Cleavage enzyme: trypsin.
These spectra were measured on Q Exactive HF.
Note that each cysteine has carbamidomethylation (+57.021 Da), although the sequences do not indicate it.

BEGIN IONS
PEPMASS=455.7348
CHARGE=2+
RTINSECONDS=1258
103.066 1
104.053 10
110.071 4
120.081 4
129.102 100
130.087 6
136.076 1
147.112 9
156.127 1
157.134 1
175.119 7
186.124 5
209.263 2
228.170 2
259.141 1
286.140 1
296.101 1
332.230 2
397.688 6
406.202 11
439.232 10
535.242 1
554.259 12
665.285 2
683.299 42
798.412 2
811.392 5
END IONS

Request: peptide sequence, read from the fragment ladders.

The precursor, m/z 455.7348 with charge state 2+, has neutral mass 909.455 Da.

y series | from C-terminus | start H2O + H+ (19.018):
y1 175.119: +156.101 = R
y3 439.232: +264.113 = a gap that may be T + Y (this step gives no order)
y4 554.259: +115.027 = D
y5 683.299: +129.040 = E
y6 811.392: +128.093 = K
Mass difference, last y ion to MH+: 99.07 = V

Together the steps give VKED{264.113}R, with each open stretch written as its mass.

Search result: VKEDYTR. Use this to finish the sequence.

- YT: calculated 264.111, observed 264.113
The whole peptide comes to 909.456 Da, against 909.455 measured.

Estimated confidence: 0.98
Peaks accounted for:
175.12 y(1)
439.23 y(3)
554.26 y(4)
683.30 y(5)
811.39 y(6)
406.20 y(6)²⁺
228.17 b(2)
259.14 y(2)-NH3
665.29 y(5)-H2O
397.69 y(6)-NH3²⁺
136.08 imm Y